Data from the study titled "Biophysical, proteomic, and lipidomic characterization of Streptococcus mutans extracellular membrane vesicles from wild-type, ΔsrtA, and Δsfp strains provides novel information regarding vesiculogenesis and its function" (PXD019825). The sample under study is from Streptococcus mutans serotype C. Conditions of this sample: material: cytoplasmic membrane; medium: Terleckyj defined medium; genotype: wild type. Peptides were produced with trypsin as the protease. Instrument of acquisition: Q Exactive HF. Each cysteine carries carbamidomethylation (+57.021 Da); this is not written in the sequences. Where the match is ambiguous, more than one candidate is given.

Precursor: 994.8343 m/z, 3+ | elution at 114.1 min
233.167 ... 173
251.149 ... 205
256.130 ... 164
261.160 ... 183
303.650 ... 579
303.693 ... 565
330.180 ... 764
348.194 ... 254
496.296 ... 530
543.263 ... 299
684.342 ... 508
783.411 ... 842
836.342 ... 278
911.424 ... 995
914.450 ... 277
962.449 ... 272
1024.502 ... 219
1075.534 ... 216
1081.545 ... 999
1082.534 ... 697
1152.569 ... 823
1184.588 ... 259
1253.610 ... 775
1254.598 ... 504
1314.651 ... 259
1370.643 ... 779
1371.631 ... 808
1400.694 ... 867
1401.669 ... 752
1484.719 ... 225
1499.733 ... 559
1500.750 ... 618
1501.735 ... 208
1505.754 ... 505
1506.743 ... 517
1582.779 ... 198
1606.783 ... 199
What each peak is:
- y4, 496.296
- y8, 911.424
- y9, 1024.502
- y10, 1081.545
- y11, 1152.569
- y12, 1253.610
- y13, 1400.694
- y14, 1499.733
- b2, 251.149
- b7, 684.342
- b8, 783.411
- b9, 914.450
- b11²⁺, 543.263
- b12, 1184.588
- b14, 1370.643
- b16, 1582.779
Leading candidate: HIGAYAAVMNGVDAIVFTAGIGENDAHIR 0.99
Monoisotopic mass: 2981.4818 Da | Explained intensity: 51% | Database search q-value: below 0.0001 | From protein: Acetate kinase (ackA, Q8DS57) | Protein's organism: Streptococcus mutans